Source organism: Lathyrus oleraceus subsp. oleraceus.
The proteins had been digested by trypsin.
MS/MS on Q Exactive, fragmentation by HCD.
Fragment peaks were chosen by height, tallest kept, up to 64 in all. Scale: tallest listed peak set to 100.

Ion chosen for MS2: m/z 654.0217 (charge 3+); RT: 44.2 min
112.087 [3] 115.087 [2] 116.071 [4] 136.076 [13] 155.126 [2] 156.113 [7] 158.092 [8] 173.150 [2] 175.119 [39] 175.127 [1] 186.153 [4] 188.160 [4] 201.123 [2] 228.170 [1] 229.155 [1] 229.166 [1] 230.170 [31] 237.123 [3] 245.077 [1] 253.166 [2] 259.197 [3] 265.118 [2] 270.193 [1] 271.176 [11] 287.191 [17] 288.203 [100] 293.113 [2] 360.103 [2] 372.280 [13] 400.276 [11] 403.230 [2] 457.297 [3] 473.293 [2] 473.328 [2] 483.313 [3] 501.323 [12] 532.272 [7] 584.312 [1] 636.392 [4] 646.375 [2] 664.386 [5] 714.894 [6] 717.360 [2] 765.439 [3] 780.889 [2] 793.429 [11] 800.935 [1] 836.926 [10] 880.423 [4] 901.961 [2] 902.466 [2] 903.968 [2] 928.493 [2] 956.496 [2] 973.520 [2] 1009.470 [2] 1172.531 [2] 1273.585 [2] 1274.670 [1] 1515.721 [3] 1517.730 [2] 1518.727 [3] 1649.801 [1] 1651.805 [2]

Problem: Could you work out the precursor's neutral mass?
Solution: In daltons, 1959.043, from (m/z − 1.00728) × 3.

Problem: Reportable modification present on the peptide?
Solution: Yes, it has a TMT 6/10/11-plex tag on the N-terminus and a TMT 6/10/11-plex tag on K7.

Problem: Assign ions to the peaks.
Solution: y_1 175.119, y_2 288.203, y_3 403.230, y_4 532.272, y_7++ 584.312, y_10++ 780.889, b_1 287.191, b_2 400.276, b_3 501.323, b_4 664.386, b_5 793.429, b_6 956.496, b_8++ 714.894, b_10++ 836.926, y_1-NH3 158.092, y_2-H2O 270.193, y_2-NH3 271.176, b_3-H2O 483.313, b_4-H2O 646.375, a_1 259.197, a_2 372.280, a_3 473.328, a_4 636.392, a_5 765.439, a_6 928.493, int. TY-CO 237.123, int. DE 245.077, int. TY 265.118, int. YE 293.113, int. DED 360.103, int. K(tmt)D 473.293, int. K(tmt)DED 717.360, R-NH3 immonium 112.087, Y immonium 136.076, whole tag 230.170

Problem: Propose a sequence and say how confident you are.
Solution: (tmt)-GITYEYK(tmt)DEDLR - 0.99

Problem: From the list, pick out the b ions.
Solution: b1, b2, b3, b4, b5, b6, b8 and b10.

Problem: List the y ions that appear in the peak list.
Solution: y1, y2, y3, y4, y7 and y10.

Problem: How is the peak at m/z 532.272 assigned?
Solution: The m/z 532.272 peak is y_4, meaning the last 4 residues (EDLR), charge 1+.